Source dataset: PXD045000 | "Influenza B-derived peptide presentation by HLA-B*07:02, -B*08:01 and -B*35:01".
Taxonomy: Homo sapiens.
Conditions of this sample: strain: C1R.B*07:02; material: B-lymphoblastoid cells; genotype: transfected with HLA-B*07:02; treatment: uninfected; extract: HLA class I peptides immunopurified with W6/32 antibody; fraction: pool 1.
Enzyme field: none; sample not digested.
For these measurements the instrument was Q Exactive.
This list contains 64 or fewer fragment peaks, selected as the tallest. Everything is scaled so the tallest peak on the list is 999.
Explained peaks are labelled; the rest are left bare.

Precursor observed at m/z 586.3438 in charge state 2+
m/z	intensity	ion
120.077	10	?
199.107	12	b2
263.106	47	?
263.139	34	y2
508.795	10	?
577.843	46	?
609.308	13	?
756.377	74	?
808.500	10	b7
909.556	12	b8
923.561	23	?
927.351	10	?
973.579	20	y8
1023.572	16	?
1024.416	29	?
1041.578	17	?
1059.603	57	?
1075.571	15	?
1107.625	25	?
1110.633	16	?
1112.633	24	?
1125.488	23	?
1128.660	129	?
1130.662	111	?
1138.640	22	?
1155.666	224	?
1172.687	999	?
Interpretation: TPKQKPKTPF, probability 90%
Modifications: none
Chemical formula: C55H90N14O14
Theoretical neutral mass: 1170.6761 Da
Intensity explained: 4%
Cleavages seen: 3 of 9
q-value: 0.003
Source protein: Pleckstrin homology domain-containing family A member 2 (PLEKHA2, Q9HB19)
Position in protein: 71-80
Protein's organism: Homo sapiens
Observed mass: 1170.673 Da
Stretches of unproven order: T1-P2, K3-K7, P9-F10